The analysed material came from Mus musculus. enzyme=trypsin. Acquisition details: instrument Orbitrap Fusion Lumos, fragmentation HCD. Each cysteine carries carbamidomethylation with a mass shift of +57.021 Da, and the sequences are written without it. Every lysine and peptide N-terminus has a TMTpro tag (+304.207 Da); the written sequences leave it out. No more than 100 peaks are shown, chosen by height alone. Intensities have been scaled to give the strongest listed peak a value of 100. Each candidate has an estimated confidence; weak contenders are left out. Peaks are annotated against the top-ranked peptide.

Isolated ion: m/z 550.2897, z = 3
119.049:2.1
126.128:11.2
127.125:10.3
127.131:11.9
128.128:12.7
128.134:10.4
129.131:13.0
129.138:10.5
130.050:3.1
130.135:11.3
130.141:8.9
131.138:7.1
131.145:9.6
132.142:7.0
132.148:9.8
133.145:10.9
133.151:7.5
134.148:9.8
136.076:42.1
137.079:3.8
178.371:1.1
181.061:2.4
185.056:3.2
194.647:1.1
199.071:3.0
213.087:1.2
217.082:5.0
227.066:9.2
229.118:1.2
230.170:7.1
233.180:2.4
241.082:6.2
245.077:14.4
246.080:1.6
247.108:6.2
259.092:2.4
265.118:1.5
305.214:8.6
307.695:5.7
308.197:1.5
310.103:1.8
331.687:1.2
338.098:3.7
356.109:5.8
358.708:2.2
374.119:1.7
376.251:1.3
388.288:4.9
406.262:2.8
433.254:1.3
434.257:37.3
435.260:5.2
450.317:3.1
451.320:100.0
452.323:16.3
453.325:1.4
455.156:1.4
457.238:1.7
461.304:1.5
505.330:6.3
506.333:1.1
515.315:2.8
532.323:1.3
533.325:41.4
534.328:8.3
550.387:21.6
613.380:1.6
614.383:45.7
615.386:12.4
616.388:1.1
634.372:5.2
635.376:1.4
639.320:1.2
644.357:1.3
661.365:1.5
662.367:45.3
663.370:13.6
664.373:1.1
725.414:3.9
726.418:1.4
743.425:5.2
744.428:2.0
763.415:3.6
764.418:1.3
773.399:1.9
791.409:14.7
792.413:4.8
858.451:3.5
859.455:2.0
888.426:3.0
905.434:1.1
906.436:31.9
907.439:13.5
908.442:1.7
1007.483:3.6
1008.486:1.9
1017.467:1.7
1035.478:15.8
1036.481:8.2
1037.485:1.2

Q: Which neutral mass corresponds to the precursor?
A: From (m/z − 1.00728) × 3 we get 1647.847 Da.

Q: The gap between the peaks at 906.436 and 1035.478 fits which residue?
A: The gap comes to 129.042. The residue that fits is glutamate (E), residue mass 129.043.

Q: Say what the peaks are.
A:
mz,ion
126.128,reporter
127.125,reporter
127.131,reporter
128.128,reporter
128.134,reporter
129.131,reporter
129.138,reporter
130.135,reporter
130.141,reporter
131.138,reporter
131.145,reporter
132.142,reporter
132.148,reporter
133.145,reporter
133.151,reporter
134.148,reporter
136.076,Imm-Y
137.079,Imm-Y 13C
217.082,int(ED-CO)
227.066,int(ED-H2O)
229.118,int(VE)
241.082,int(EE-H2O)
245.077,int(ED)
246.080,int(ED) 13C
259.092,int(EE)
305.214,whole tag
307.695,y2^2
308.197,y2^2 13C
356.109,int(EED-H2O)
374.119,int(EED)
406.262,a1
434.257,b1
435.260,b1 13C
451.320,y1
452.323,y1 13C
453.325,y1 13C2
505.330,a2
506.333,a2 13C
515.315,b2-H2O
533.325,b2
534.328,b2 13C
614.383,y2
615.386,y2 13C
616.388,y2 13C2
634.372,a3
635.376,a3 13C
644.357,b3-H2O
662.367,b3
663.370,b3 13C
664.373,b3 13C2
725.414,y3-H2O
726.418,y3-H2O 13C
743.425,y3
744.428,y3 13C
763.415,a4
764.418,a4 13C
773.399,b4-H2O
791.409,b4
792.413,b4 13C
858.451,y4
859.455,y4 13C
888.426,b5-H2O
906.436,b5
907.439,b5 13C
908.442,b5 13C2
1007.483,a6
1008.486,a6 13C
1017.467,b6-H2O
1035.478,b6
1036.481,b6 13C
1037.485,b6 13C2

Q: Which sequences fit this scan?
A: EVEEDEYK (confidence 99%)

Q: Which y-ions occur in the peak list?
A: y1, y2, y3 and y4.